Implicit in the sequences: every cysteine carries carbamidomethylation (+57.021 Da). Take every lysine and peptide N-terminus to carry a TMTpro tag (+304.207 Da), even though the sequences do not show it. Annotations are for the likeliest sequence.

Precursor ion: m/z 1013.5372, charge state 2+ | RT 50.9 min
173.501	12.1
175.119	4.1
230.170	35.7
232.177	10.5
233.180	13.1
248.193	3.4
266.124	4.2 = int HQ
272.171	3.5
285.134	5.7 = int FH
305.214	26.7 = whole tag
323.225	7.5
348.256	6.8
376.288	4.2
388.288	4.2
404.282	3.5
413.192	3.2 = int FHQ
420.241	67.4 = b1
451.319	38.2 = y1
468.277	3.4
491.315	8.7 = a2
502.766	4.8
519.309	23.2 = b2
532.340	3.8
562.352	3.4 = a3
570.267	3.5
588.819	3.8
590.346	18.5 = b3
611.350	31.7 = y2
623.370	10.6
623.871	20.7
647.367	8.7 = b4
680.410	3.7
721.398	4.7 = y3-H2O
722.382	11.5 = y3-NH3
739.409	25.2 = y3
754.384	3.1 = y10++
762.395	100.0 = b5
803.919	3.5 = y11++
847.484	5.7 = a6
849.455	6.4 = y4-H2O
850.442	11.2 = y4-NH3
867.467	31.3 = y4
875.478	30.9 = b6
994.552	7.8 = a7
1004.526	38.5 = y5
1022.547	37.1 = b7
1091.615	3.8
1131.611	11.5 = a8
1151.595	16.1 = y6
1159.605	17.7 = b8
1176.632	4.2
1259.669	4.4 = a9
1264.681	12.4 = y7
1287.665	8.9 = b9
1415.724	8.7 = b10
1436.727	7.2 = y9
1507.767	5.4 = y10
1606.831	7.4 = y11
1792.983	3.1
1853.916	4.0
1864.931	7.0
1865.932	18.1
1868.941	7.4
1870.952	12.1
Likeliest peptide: DVAGDIFHQQCK (secure)
Mods: only the fixed ones
Calculated monoisotopic mass: 2025.0599 Da
Precursor mass error: -0.0 ppm
Matched intensity: 75%
Bond coverage: 11 of 11
Protein: Glucose-6-phosphate 1-dehydrogenase (G6pdx, P05370)
Position in protein: 375-386
Organism: Rattus norvegicus
Measured neutral mass: 2025.060 Da

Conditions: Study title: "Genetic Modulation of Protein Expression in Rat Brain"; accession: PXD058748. The sample under study is from Rattus norvegicus. Sample details: material: whole brain. Peptides were produced with trypsin as the protease. The mass spectrometer used was Orbitrap Fusion, with HCD as the fragmentation method.